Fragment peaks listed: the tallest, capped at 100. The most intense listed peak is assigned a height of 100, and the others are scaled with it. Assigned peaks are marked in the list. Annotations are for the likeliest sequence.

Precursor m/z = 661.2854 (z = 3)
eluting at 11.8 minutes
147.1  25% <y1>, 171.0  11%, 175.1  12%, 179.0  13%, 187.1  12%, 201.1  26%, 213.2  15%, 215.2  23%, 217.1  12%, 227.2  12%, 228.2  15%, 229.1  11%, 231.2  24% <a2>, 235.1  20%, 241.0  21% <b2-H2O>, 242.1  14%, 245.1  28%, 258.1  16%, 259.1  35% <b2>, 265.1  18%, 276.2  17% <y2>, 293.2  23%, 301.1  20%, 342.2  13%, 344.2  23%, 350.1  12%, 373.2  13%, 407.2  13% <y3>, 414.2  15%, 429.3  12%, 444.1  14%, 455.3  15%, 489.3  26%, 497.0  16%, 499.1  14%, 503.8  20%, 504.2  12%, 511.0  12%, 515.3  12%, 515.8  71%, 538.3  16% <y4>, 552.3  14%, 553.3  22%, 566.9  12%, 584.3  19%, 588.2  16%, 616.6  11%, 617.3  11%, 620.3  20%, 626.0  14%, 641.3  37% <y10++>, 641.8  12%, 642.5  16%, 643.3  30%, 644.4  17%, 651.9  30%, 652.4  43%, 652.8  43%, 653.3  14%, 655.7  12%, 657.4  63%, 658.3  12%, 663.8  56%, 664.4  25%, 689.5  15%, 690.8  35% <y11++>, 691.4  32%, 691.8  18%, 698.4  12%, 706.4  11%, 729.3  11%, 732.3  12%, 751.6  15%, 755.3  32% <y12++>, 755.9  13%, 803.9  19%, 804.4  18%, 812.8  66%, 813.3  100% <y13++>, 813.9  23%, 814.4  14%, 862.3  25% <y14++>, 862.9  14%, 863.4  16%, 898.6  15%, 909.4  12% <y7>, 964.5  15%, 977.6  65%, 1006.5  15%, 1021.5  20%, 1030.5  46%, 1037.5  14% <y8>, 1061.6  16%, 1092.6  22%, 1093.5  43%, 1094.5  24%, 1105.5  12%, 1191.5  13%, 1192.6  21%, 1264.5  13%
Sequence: EEVDEVDEQNKEMMEK (firm)
Chemical formula: C79H128N20O35S2; Theoretical neutral mass: 1980.8292 Da; Backbone bonds with an ion: 11 of 15; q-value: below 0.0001; Taxon: Nitrosopumilus maritimus; Neutral mass: 1980.834 Da; Order not shown by the fragments: D7-E8, N10-E12

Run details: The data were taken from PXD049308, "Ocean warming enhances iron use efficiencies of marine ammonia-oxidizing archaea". The sample was taken from Nitrosopumilus maritimus SCM1. Digestion was done with trypsin. Instrument used: Orbitrap Fusion. MS2 resolution: low (0.5 m/z tolerance).